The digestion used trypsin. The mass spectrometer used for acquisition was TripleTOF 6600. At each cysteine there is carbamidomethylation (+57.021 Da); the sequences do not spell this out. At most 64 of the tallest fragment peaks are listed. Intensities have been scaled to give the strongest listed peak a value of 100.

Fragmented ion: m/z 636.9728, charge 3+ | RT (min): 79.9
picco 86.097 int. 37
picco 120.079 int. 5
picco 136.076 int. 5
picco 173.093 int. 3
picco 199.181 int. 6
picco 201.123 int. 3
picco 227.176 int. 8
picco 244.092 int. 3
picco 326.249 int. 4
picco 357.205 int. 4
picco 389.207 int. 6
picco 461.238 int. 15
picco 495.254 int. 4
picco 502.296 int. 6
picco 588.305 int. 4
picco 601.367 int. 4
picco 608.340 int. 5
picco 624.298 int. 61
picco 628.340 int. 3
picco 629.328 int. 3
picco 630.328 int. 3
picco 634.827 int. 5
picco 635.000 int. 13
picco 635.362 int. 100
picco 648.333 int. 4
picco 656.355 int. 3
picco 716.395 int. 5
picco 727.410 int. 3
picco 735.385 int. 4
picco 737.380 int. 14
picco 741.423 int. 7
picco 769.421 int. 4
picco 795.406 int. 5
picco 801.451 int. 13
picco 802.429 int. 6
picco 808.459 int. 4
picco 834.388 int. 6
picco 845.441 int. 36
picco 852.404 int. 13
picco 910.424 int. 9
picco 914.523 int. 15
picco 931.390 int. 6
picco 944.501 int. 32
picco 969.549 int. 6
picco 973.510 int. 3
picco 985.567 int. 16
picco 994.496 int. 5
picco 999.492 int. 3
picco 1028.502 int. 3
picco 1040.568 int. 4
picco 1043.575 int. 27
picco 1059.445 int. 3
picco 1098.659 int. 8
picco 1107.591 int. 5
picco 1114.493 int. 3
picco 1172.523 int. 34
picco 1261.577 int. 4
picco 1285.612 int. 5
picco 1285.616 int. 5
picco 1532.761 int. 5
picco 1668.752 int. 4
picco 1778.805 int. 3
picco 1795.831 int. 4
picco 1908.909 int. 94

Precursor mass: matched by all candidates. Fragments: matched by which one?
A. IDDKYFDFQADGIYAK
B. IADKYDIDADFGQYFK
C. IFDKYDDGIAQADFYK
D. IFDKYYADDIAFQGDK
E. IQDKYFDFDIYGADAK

IQDKYFDFDIYGADAK, listed as E.

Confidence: 99%
Peak identities:
- 86.097: imm. L/I
- 120.079: imm. F
- 136.076: imm. Y
- 201.123: y2-17
- 244.092: int. GAD
- 389.207: b6-18^2
- 461.238: y5
- 624.298: y6
- 630.328: b5-18
- 648.333: b5
- 737.380: y7
- 795.406: b6
- 834.388: y14^2
- 852.404: y8
- 910.424: b7
- 999.492: y9
- 1114.493: y10
- 1172.523: b9
- 1261.577: y11
- 1285.612: b10
- 1778.805: y15-17
- 1795.831: y15
- 1908.909: precursor